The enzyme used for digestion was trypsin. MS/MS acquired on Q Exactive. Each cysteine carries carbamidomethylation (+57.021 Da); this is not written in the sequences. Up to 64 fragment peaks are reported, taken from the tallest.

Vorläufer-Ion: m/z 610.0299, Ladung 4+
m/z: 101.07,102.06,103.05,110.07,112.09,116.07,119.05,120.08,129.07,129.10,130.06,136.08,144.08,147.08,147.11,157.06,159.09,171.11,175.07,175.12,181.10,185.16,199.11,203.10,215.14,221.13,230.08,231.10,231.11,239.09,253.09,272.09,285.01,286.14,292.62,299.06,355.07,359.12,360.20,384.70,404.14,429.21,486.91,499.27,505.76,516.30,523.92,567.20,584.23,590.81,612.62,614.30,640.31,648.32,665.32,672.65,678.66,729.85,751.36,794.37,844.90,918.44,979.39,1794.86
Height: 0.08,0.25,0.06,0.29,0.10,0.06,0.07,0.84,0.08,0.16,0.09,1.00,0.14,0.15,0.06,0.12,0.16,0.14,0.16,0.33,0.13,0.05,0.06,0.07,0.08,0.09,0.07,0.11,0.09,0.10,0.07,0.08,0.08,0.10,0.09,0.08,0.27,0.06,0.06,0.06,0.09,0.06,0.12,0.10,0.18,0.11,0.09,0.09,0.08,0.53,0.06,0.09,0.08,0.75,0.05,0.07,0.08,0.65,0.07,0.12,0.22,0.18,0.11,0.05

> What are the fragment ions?
175.12 (y1) | 516.30 (y4) | 384.70 (y6++) | 505.76 (y8++) | 590.81 (y10++) | 648.32 (y11++) | 729.85 (y12++) | 486.91 (y12+++) | 794.37 (y13++) | 844.90 (y14++) | 918.44 (y15++) | 612.62 (y15+++) | 678.66 (y17+++) | 175.07 (b2) | 404.14 (b4) | 979.39 (b9) | 499.27 (y4-NH3) | 614.30 (y5-NH3) | 751.36 (y6-NH3) | 157.06 (b2-H2O) | 272.09 (b3-H2O) | 584.23 (b6-H2O) | 147.08 (a2) | 171.11 (int GI) | 181.10 (int PT-H2O) | 199.11 (int PT) | 203.10 (int TE-CO) | 230.08 (int DN) | 231.10 (int TE) | 253.09 (int HD) | 286.14 (int DGI) | 102.06 (imm(E)) | 110.07 (imm(H)) | 112.09 (imm(R-NH3)) | 120.08 (imm(F)) | 136.08 (imm(Y))

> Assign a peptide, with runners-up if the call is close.
SSDNPTFTEYDGIIEHDANRR [very strong, 99%]

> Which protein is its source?
Fibronectin type III domain containing protein (Bm4801, A0A4E9F3V9), residues 2357 to 2377.

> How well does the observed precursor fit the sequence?
The m/z should be 610.0308 in theory, so the error is -1.5 ppm.

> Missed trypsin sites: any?
1: after R20.

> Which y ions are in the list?
y1, y4, y6, y8, y10, y11, y12, y13, y14, y15 and y17.